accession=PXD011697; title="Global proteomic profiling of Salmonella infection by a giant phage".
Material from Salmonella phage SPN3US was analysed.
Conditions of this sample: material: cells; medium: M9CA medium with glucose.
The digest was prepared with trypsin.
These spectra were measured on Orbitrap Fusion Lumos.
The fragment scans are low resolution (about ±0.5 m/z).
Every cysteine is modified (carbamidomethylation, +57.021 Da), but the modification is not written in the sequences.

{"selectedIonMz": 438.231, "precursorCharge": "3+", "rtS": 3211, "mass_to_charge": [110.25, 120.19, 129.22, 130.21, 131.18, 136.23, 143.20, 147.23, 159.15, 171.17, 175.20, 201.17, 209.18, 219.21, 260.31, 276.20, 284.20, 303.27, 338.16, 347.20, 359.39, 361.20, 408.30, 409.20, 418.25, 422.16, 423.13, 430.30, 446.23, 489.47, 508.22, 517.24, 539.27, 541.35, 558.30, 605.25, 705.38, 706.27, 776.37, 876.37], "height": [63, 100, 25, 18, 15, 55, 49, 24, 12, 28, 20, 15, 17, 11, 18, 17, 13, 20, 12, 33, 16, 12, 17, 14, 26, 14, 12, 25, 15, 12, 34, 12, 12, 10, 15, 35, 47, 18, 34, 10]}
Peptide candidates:
1) VEAHAVTPFWR (prob. 99%)
Theoretical neutral mass: 1311.6724 Da | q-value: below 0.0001 | Order not shown by the fragments: V1-H4, A5-T7, P8-F9
Explained peaks: 175.20 (y1); 361.20 (y2); 605.25 (y4); 303.27 (y4(2+)); 876.37 (y7); 219.21 (b4(2+)); 201.17 (a2); 508.22 (y3 or b5); 120.19 (imm(F)); 159.15 (imm(W))